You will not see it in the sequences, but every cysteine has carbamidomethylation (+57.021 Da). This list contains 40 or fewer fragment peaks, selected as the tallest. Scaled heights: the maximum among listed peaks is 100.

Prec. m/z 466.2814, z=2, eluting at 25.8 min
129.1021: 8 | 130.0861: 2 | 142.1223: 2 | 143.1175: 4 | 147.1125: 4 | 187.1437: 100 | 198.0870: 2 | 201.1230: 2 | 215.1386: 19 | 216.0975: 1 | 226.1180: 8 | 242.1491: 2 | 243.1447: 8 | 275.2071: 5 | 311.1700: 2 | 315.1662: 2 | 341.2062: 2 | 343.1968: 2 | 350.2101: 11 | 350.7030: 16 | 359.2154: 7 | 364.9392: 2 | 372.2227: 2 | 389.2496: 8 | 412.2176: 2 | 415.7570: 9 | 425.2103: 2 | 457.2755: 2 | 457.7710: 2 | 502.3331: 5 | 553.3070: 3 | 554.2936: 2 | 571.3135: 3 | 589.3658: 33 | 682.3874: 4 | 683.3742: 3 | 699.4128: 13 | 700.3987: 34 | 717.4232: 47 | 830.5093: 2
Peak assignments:
ion	m/z
y(1) +K	147.1125
y(2) +K	275.2071
y(3) +N	389.2496
y(4) +I	502.3331
y(5) +S	589.3658
y(6) +Q	717.4232
y(6)^2+	359.2154
y(7) +L	830.5093
y(7)^2+	415.7570
b(2) +TL	215.1386
b(3) +Q	343.1968
y(1)-H2O	129.1021
y(1)-NH3	130.0861
y(3)-NH3	372.2227
y(6)-H2O	699.4128
y(6)-NH3	700.3987
y(6)-H2O^2+	350.2101
y(6)-NH3^2+	350.7030
b(4)-H2O	412.2176
a(2)	187.1437
parent-H2O^2+	457.2755
parent-NH3^2+	457.7710
int. QS-H2O	198.0870
int. SI	201.1230
int. QS	216.0975
int. LQ	242.1491
int. NK	243.1447
int. SIN	315.1662
Proposed sequence: TLQSINKK [almost certain]
Modified residues: none
Elemental formula: C40H74N12O13
Calculated monoisotopic mass: 930.5498 Da
Bonds covered: 7 of 7
Precursor neutral mass: 930.548 Da

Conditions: Sample from Homo sapiens. Fragmentation used: HCD.